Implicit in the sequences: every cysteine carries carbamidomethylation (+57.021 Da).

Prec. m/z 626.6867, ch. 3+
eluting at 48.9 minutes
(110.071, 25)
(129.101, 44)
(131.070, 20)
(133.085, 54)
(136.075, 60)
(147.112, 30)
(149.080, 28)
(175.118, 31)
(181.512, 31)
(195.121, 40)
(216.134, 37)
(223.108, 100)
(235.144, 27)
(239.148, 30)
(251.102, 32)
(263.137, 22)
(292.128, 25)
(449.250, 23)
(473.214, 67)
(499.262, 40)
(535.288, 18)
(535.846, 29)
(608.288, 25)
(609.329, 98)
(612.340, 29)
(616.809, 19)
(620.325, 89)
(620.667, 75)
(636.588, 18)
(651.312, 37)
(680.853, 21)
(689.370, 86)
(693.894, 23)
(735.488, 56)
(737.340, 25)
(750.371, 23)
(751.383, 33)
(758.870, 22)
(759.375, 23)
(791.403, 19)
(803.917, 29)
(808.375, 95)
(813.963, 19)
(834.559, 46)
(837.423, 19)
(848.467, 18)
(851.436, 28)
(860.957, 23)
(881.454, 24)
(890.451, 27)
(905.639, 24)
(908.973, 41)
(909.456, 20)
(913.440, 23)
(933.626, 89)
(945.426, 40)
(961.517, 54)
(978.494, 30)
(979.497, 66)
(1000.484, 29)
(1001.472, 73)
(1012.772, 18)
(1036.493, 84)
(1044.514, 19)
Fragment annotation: {"147.112": "y1", "608.288": "y6", "737.340": "y7", "808.375": "y8", "945.426": "y9", "473.214": "y9^2+", "1044.514": "y10", "735.488": "b7", "834.559": "b8", "933.626": "b9", "535.846": "b10^2+", "129.101": "y1-H2O", "216.134": "y2-H2O", "813.963": "b16-H2O^2+", "110.071": "H immonium"}
Possible peptides:
#1 VLRPGLVVVHAEDGTTSK [90%]
Chemical formula: C82H140N24O26; Mass error: +0.6 ppm; Bonds covered: 7 of 17; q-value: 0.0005; From protein: ATP synthase F(1) complex subunit delta, mitochondrial (ATP5F1D, P30049); Cleavage: one end was not made by the enzyme; Residues whose order the peaks leave open: V1-V7, D13-S17

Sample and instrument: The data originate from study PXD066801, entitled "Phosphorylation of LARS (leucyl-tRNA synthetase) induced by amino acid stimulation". Sample source (organism): Homo sapiens. Sample details: strain: HEK293T; material: cells; genotype: overexpression of FLAG-tagged LARS; extract: anti-FLAG affinity purification, in-gel digest of LARS band. Protease for the digest: trypsin. The measurements were made on Orbitrap Eclipse.